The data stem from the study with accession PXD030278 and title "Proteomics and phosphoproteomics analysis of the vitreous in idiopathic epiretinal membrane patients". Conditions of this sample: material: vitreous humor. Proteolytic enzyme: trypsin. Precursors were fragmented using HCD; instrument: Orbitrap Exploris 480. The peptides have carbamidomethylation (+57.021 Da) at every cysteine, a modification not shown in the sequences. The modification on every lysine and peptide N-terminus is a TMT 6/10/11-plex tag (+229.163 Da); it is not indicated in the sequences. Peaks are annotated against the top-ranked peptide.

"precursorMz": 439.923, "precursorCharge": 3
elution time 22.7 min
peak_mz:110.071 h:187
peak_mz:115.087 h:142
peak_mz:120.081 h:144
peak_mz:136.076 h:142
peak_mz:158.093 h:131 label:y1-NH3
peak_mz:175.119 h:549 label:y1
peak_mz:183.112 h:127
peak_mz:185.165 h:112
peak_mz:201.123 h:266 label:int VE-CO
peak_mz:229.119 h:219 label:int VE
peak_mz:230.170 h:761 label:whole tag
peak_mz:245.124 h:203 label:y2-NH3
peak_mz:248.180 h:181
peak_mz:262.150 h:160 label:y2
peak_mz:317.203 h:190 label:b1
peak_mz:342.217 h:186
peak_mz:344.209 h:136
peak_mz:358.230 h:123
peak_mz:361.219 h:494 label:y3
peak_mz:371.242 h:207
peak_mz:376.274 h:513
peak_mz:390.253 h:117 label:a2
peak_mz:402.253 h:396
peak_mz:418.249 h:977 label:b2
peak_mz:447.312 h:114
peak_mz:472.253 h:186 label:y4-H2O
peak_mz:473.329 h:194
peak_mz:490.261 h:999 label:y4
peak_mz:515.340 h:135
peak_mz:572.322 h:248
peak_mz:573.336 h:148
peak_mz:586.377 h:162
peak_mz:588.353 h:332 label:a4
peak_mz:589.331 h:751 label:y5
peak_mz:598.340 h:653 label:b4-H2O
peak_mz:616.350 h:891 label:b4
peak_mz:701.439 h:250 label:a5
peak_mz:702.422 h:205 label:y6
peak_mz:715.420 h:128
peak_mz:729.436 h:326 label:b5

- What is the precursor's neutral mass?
  1316.747 Da, the result of (m/z minus 1.00728) times 3.

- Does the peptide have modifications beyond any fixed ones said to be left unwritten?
  No.

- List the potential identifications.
  STPTLVEVSR (very strong, 99%)

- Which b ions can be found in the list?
  b1, b2, b4 and b5.